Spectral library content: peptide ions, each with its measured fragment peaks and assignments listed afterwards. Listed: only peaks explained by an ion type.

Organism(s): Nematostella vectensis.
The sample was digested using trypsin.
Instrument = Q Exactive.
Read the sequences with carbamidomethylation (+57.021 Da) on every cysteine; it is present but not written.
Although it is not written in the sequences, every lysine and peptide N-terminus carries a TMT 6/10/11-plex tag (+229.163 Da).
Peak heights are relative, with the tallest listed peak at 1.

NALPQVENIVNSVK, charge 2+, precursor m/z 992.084
-----
226.118 0.103 internal-PQ
230.169 0.459 intact tag
316.217 0.039 a1+
325.186 0.061 internal-PQV
344.212 0.241 b1+
376.274 0.339 y1+
387.254 0.217 a2+
415.249 0.916 b2+
454.228 0.056 internal-PQVE
475.342 0.095 y2+
500.337 0.209 a3+
511.306 0.026 b3-NH3+
528.332 1.000 b3+
562.374 0.145 y3+
568.271 0.057 internal-PQVEN
659.389 0.023 y4-NH3+
676.416 0.224 y4+
681.353 0.070 internal-PQVENI
725.448 0.027 a5+
728.419 0.030 y11++
753.442 0.118 b5+
775.484 0.188 y5+
824.515 0.026 a6+
852.510 0.070 b6+
888.567 0.058 y6+
981.558 0.055 b7+
983.077 0.025 prec-H2O++
1002.610 0.095 y7+
1095.595 0.079 b8+
1131.653 0.093 y8+
1208.680 0.062 b9+
1230.720 0.063 y9+
1307.748 0.037 b10+
1358.779 0.020 y10+
1421.788 0.029 b11+
1437.822 0.027 y11-H2O+
1438.805 0.067 y11-NH3+
1455.831 0.454 y11+
1568.914 0.032 y12+
1639.953 0.018 y13+
-----
Probability: 99%

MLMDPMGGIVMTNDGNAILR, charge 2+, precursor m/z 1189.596
-----
104.053 0.013 Imm-M
112.087 0.021 Imm-R-NH3
158.092 0.031 y1-NH3+
172.070 0.016 internal-GN
175.118 0.250 y1+
201.105 0.017 internal-PM-CO
229.099 0.014 internal-PM
230.169 0.502 intact tag
243.108 0.047 internal-GNA
271.175 0.040 y2-NH3+
288.201 0.033 y2+
333.214 0.213 a1+
343.142 0.026 internal-PMGG
356.191 0.021 internal-GNAI
358.134 0.013 internal-DGNA
361.209 0.546 b1+
401.285 0.024 y3+
446.298 0.092 a2+
456.225 0.030 internal-PMGGI
472.322 0.029 y4+
474.293 0.394 b2+
555.293 0.022 internal-PMGGIV
569.338 0.026 y5-NH3+
577.338 0.039 a3+
605.332 0.183 b3+
626.358 0.016 y6-NH3+
643.385 0.579 y6+
720.358 1.000 b4+
758.411 0.025 y7+
817.411 0.026 b5+
855.429 0.015 y8-NH3+
872.454 0.025 y8+
920.456 0.018 a6+
948.450 0.033 b6+
973.502 0.032 y9+
1005.471 0.028 b7+
1062.494 0.081 b8+
1104.540 0.046 y10+
1147.583 0.019 a9+
1175.578 0.056 b9+
1203.611 0.041 y11+
1274.645 0.038 b10+
1373.714 0.022 y13+
1430.736 0.041 y14+
1640.817 0.013 y16-H2O+
1641.812 0.033 y16-NH3+
1658.829 0.248 y16+
1773.853 0.016 y17+
1774.857 0.033 y17+ iso1
-----
Probability: 99%

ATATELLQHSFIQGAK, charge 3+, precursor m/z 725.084
-----
101.071 0.142 Imm-Q
102.055 0.026 Imm-E
110.071 1.000 Imm-H
120.081 0.036 Imm-F
197.103 0.025 internal-HS-CO
207.087 0.053 internal-HS-H2O
225.098 0.148 internal-HS
230.170 0.326 intact tag
235.107 0.026 internal-SF
242.149 0.045 internal-LQ
266.124 0.046 internal-QH
273.212 0.035 a1+
301.206 0.069 b1+
372.166 0.039 internal-HSF
376.275 0.253 y1+
402.254 0.048 b2+
447.312 0.108 y2+
473.292 0.077 b3+
485.249 0.023 internal-HSFI
504.333 0.519 y3+
556.328 0.025 b4-H2O+
614.384 0.051 y4-H2O+
615.364 0.150 y4-NH3+
632.392 0.370 y4+
675.386 0.047 a5+
685.370 0.064 b5-H2O+
703.381 0.572 b5+
745.475 0.255 y5+
788.471 0.046 a6+
816.464 0.604 b6+
892.543 0.215 y6+
901.553 0.024 a7+
929.549 0.384 b7+
979.575 0.278 y7+
1029.612 0.037 a8+
1057.606 0.335 b8+
1098.622 0.065 y8-H2O+
1116.634 0.157 y8+
1166.670 0.039 a9+
1194.666 0.133 b9+
1226.679 0.027 y9-H2O+
1253.701 0.070 a10+
1263.685 0.185 b10-H2O+
1281.697 0.207 b10+
1400.768 0.033 a11+
1410.754 0.100 b11-H2O+
1428.768 0.036 b11+
1541.848 0.034 b12+
-----
Probability: 99%